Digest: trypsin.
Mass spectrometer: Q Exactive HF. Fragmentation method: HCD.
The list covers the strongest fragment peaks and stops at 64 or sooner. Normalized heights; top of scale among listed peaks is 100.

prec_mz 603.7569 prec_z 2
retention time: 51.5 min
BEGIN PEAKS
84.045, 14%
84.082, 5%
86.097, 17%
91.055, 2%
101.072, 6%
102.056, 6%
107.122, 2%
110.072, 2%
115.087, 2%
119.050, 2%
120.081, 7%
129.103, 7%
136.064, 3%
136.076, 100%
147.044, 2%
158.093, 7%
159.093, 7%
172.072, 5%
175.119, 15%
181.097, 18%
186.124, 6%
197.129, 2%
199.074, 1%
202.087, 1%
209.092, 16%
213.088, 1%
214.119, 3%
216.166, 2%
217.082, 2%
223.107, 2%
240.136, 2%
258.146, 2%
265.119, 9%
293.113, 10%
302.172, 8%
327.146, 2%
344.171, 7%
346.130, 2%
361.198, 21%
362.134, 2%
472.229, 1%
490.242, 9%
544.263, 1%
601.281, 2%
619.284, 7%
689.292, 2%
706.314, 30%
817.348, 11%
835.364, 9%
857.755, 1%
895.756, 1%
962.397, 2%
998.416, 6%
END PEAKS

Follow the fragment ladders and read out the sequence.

Precursor (2+) at m/z 603.7569: neutral mass 1205.499 Da.

y ladder from the C-terminus, baseline water + proton = 19.018:
y1 175.119: +156.101 = R
y2 361.198: +186.079 = W
y3 490.242: +129.044 = E
y4 619.284: +129.042 = E
y5 706.314: +87.030 = S
y6 835.364: +129.050 = E
y7 998.416: +163.052 = Y
The gap from the last y ion to the whole peptide (MH+) is 208.09, which corresponds to perhaps A + H (order unknown)

That gives <208.09>YESEEWR; these steps do not settle the rest.

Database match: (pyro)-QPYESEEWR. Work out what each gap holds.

(pyro)-QP weighs 208.085, for the gap of 208.09.
Total: 1205.499 Da calculated, 1205.499 Da from the precursor.

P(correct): 99%
Assigned peaks: a1 = 84.045 | imm(Q) = 101.072 | imm(E) = 102.056 | imm(Y) = 136.076 | y1-NH3 = 158.093 | imm(W) = 159.093 | y1 = 175.119 | a2 = 181.097 | ES-H2O internal = 199.074 | b2 = 209.092 | ES internal = 217.082 | YE-CO internal = 265.119 | YE internal = 293.113 | y2-NH3 = 344.171 | y2 = 361.198 | y3-H2O = 472.229 | y3 = 490.242 | y4-H2O = 601.281 | y4 = 619.284 | y5-NH3 = 689.292 | y5 = 706.314 | y6-H2O = 817.348 | y6 = 835.364 | y7 = 998.416